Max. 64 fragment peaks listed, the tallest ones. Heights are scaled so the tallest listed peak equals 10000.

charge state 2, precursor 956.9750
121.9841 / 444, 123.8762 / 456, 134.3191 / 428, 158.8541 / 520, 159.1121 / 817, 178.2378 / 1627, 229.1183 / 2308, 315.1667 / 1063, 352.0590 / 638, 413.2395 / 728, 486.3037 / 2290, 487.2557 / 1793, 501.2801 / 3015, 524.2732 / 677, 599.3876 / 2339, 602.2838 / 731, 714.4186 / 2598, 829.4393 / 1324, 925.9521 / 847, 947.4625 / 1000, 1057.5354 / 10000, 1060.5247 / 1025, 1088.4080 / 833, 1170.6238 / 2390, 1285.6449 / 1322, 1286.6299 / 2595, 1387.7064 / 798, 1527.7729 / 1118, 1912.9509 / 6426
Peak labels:
486.3037 → y4
599.3876 → y5
714.4186 → y6
829.4393 → y7
1057.5354 → y9
1170.6238 → y10
1285.6449 → y11
315.1667 → b3
159.1121 → a2
1912.9509 → precursor
229.1183 → int(DL)
Potential peptides:
1. SVQANGADLPMN(deam)DIPTLR | secure
Molecular formula: C80H133N23O29S
Calculated mass: 1911.9360 Da
Mass error: -0.3 ppm
Precursor neutral mass: 1911.935 Da
Order taken from the database: S1-Q3, A4-A7, P10-M11, P15-R18

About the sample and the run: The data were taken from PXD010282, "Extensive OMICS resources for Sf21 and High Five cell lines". The study covers Spodoptera frugiperda and Trichoplusia ni. Sample details: strain: High Five; material: cells; extract: tryptic peptides, high pH reversed-phase prefractionated; method: MaxQuant Andromeda peak list, HCD FTMS. The proteins were cleaved with trypsin. Fragments with a clear isotope pattern were recalculated as singly charged ions.